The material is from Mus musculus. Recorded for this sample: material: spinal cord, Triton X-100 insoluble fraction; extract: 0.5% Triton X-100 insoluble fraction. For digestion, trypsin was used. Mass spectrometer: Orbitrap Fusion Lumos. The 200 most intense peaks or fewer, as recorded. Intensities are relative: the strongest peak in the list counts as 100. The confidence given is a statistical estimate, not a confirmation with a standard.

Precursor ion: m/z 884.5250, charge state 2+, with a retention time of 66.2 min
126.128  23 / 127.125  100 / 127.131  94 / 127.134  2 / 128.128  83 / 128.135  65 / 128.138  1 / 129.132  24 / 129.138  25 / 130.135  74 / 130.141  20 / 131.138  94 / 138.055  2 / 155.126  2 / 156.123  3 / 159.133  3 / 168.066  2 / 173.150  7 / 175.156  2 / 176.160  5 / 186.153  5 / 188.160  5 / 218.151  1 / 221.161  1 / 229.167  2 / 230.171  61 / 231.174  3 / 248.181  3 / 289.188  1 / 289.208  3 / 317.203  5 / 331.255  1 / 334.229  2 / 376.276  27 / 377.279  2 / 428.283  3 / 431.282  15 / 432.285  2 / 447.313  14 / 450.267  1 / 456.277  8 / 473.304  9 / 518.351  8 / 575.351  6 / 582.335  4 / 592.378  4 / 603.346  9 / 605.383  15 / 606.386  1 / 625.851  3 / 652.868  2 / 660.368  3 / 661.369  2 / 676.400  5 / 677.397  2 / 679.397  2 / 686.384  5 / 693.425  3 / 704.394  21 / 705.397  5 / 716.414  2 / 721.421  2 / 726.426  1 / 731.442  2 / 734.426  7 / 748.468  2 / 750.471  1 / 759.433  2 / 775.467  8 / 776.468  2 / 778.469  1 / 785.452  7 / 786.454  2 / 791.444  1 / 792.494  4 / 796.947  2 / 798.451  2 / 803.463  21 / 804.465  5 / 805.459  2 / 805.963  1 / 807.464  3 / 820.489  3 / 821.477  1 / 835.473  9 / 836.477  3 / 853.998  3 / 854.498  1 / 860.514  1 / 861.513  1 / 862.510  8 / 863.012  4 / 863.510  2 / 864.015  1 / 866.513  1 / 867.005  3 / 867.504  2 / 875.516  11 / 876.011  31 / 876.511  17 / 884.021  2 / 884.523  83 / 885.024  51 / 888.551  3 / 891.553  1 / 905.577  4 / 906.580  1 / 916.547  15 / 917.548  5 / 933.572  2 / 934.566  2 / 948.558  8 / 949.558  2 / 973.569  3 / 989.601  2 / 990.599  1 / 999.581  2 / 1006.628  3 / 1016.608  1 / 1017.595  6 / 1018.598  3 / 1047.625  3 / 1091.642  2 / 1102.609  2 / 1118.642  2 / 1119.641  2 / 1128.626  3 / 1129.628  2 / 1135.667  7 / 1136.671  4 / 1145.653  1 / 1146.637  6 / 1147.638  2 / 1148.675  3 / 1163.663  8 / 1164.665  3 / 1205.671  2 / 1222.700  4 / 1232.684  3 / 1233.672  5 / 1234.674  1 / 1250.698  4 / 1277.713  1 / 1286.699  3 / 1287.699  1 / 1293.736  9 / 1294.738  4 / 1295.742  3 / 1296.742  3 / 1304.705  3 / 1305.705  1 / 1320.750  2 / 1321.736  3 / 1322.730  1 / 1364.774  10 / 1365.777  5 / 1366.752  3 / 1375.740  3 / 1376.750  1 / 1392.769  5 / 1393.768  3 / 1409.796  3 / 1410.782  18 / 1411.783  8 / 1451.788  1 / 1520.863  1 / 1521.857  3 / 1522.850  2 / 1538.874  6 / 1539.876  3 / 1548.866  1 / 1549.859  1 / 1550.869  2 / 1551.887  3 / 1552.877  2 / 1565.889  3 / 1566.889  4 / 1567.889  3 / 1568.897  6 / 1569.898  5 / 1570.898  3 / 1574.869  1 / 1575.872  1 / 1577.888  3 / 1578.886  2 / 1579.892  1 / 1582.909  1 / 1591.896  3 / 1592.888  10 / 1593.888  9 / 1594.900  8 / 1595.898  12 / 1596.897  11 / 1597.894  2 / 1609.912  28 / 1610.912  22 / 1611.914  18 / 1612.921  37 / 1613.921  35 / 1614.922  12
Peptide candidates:
1) (+229.16)-SRFTVLTESAAK(+229.16)	secure
Chemical formula: C73[13C]8H136N18[15N]2O23
Calculated monoisotopic mass: 1767.0296 Da
Share of listed intensity explained: 71%
Bonds covered: 11 of 11
Species: Mus musculus
Measured neutral mass: 1767.035 Da
Order not shown by the fragments: none
Interpreted peaks: [(126.128, "reporter"), (127.125, "reporter"), (127.131, "reporter"), (127.134, "reporter"), (128.128, "reporter"), (128.135, "reporter"), (128.138, "reporter"), (129.132, "reporter"), (129.138, "reporter"), (130.135, "reporter"), (130.141, "reporter"), (131.138, "reporter"), (230.171, "whole tag"), (231.174, "whole tag 13C"), (289.208, "a1"), (317.203, "b1"), (376.276, "y1"), (377.279, "y1 13C"), (447.313, "y2"), (456.277, "b2-NH3"), (473.304, "b2"), (518.351, "y3"), (582.335, "b8^2"), (592.378, "a3"), (603.346, "b3-NH3"), (605.383, "y4"), (606.386, "y4 13C"), (625.851, "b9^2"), (693.425, "a4"), (704.394, "b4-NH3"), (705.397, "b4-NH3 13C"), (716.414, "y5-H2O"), (721.421, "b4"), (726.426, "y11^2"), (734.426, "y5"), (792.494, "a5"), (803.463, "b5-NH3"), (804.465, "b5-NH3 13C"), (820.489, "b5"), (835.473, "y6"), (836.477, "y6 13C"), (875.516, "precursor-H2O^2"), (876.011, "precursor-NH3^2"), (876.511, "precursor-NH3^2 13C"), (884.523, "precursor^2"), (885.024, "precursor^2 13C"), (905.577, "a6"), (906.580, "a6 13C"), (916.547, "b6-NH3"), (917.548, "b6-NH3 13C"), (933.572, "b6"), (948.558, "y7"), (949.558, "y7 13C"), (1016.608, "b7-H2O"), (1017.595, "b7-NH3"), (1018.598, "b7-NH3 13C"), (1047.625, "y8"), (1135.667, "a8"), (1136.671, "a8 13C"), (1145.653, "b8-H2O"), (1146.637, "b8-NH3"), (1147.638, "b8-NH3 13C"), (1148.675, "y9"), (1163.663, "b8"), (1164.665, "b8 13C"), (1222.700, "a9"), (1232.684, "b9-H2O"), (1233.672, "b9-NH3"), (1234.674, "b9-NH3 13C"), (1250.698, "b9"), (1293.736, "a10"), (1294.738, "a10 13C"), (1295.742, "a10 13C2"), (1296.742, "a10 13C3"), (1304.705, "b10-NH3"), (1305.705, "b10-NH3 13C"), (1321.736, "b10"), (1322.730, "b10 13C"), (1364.774, "a11"), (1365.777, "a11 13C"), (1375.740, "b11-NH3"), (1376.750, "b11-NH3 13C"), (1392.769, "b11"), (1393.768, "b11 13C")]